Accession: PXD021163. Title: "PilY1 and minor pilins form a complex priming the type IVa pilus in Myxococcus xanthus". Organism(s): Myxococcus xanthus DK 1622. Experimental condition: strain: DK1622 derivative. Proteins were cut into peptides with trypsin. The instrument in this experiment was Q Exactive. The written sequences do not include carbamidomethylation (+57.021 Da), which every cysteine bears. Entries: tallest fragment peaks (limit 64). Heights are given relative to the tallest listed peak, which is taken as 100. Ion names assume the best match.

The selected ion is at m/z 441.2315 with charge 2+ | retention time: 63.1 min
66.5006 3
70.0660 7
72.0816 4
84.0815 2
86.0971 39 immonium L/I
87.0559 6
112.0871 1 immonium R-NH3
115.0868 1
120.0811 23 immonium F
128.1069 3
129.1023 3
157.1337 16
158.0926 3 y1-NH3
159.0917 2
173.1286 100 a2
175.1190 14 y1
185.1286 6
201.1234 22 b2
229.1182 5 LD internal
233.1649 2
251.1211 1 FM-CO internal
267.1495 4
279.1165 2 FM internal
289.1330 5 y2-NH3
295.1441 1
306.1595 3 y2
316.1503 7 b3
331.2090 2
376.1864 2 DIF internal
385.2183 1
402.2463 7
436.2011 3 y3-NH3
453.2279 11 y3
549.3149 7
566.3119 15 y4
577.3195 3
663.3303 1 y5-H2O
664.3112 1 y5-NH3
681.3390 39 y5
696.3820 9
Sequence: SLDIFMR
How sure: 99%
Other possibilities: none found
Elemental formula: C39H64N10O11S
Error: +0.9 ppm
Share of listed intensity explained: 77%
Bonds covered: 5 of 6
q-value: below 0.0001
Species: Myxococcus xanthus
Precursor neutral mass: 880.448 Da